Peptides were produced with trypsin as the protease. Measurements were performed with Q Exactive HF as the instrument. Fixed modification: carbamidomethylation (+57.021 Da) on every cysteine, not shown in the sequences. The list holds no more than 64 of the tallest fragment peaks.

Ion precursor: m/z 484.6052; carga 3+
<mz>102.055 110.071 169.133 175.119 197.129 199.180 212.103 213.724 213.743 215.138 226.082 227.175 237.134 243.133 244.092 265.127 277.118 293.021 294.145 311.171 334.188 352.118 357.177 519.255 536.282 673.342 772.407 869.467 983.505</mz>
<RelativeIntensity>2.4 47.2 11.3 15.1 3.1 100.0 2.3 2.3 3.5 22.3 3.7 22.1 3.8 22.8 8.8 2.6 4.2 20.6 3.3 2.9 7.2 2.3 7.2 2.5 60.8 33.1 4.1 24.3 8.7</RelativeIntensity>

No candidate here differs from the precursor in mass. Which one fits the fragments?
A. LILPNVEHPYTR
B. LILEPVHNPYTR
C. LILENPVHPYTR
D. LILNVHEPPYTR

Result: C, LILENPVHPYTR. The matched b and y ions number 4 for A, 4 for B, 7 for C and 3 for D.

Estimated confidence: secure
Fragment annotation: y1 = 175.119; y4 = 536.282; y5 = 673.342; y6 = 772.407; y7 = 869.467; y8 = 983.505; b2 = 227.175; y4-NH3 = 519.255; a2 = 199.180; internal PV-CO = 169.133; internal PV = 197.129; internal NP = 212.103; internal LE-CO = 215.138; internal EN-H2O = 226.082; internal VH = 237.134; internal LE = 243.133; internal EN = 244.092; internal NPV = 311.171; internal PVH = 334.188; internal LEN = 357.177; immonium E = 102.055; immonium H = 110.071